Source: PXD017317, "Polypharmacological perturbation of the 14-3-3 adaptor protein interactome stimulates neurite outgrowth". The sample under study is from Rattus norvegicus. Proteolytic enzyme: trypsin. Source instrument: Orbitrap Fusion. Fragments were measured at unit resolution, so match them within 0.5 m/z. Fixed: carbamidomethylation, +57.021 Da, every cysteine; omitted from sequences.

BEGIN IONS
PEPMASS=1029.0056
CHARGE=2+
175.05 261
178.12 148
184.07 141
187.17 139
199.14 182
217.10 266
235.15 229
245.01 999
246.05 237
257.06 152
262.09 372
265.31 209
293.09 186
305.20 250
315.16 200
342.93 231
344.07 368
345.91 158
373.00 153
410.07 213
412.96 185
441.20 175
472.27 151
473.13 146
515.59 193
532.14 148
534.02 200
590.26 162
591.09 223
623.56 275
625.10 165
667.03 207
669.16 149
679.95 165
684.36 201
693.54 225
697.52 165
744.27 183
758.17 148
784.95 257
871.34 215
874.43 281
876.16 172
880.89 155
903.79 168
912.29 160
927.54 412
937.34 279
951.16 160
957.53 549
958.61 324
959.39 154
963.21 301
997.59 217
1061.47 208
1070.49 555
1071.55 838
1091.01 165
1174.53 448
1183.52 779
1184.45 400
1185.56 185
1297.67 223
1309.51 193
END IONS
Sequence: DEVMGDNLLLSSVFQFSR
Certainty: 0.99
Runners-up: none close
Modifications: none; Chemical formula: C90H141N23O30S; Theoretical neutral mass: 2055.9935 Da; Protein match: Centrosomal protein 170 (Cep170, A0A0G2K315); Position in protein: 1471-1488; Organism: Rattus norvegicus; Order not fixed by the main ion series: D1-E2, M4-G5, D6-L8, S11-V13, F14-F16
Peak identities: y1+ = 175.05; a2+ = 217.10; b2+ = 245.01; y2+ = 262.09; b3+ = 344.07; b5+ = 532.14; y5+ = 684.36; b7-NH3+ = 744.27; b8+ = 874.43; y8+ = 957.53; y8+ 13C = 958.61; y9+ = 1070.49; y10+ = 1183.52; y10+ 13C = 1184.45